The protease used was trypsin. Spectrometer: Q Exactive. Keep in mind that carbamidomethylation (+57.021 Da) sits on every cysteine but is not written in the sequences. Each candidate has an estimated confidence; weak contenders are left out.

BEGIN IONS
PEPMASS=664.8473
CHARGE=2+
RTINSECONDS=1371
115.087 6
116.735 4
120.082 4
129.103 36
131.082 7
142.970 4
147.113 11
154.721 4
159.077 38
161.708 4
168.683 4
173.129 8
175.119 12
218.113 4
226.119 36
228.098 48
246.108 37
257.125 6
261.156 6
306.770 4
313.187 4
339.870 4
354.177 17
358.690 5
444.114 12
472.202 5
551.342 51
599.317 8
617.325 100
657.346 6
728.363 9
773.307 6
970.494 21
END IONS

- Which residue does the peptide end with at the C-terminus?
  That is lysine (K).

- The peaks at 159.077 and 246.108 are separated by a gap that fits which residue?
  The spacing comes out at 87.031. That corresponds to serine (S), residue mass 87.032.

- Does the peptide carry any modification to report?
  None to report.

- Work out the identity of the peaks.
  y1-H2O = 129.103, a2 = 131.082, y1 = 147.113, b2 = 159.077, a3 = 218.113, int. PQ = 226.119, b3-H2O = 228.098, b3 = 246.108, int. QQ = 257.125, y2 = 261.156, int. PQQ = 354.177, y6-H2O = 599.317, y6 = 617.325, y7-NH3 = 728.363, y9 = 970.494

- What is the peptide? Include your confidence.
  TGSLPQQPGTTNK
Reliability: 0.99
Other contenders: none close